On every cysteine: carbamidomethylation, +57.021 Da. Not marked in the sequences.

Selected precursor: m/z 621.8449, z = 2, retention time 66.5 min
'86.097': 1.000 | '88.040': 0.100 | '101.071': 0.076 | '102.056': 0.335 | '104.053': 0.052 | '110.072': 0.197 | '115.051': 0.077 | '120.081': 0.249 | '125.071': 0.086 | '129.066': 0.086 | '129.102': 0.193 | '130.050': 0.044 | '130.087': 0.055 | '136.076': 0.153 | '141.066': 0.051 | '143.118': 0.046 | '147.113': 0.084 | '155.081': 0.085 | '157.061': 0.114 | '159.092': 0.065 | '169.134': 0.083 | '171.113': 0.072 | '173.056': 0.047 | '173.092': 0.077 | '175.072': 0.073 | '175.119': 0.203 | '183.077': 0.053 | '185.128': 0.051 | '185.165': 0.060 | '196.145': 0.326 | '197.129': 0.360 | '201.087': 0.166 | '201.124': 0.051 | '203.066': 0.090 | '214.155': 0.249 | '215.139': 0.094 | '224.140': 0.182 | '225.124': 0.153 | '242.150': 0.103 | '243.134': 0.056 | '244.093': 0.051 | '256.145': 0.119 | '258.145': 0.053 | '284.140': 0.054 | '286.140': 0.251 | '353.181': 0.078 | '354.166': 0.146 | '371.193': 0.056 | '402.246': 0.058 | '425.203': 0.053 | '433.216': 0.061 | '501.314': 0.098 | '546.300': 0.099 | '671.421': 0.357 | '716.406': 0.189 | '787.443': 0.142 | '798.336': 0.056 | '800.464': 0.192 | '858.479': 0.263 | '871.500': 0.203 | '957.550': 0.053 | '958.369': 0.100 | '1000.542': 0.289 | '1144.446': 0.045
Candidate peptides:
1. GDLVAAGILSGNR, 99%
Modified residues: none | Calculated monoisotopic mass: 1241.6728 Da | Mass error: +2.0 ppm | Matched intensity: 29% | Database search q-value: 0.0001 | Precursor neutral mass: 1241.675 Da | Residues the ladder does not order: G1-D2, G7-I8, S10-N12
Fragment annotation: y1 = 175.119 | y4 = 433.216 | y5 = 546.300 | y7 = 716.406 | y8 = 787.443 | y9 = 858.479 | y10 = 957.550 | b2 = 173.056 | b3 = 286.140 | a3 = 258.145 | internal VAA = 242.150 | L/I immonium = 86.097 | D immonium = 88.040

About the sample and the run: Enzyme: trypsin. The experiment used Q Exactive as its mass spectrometer.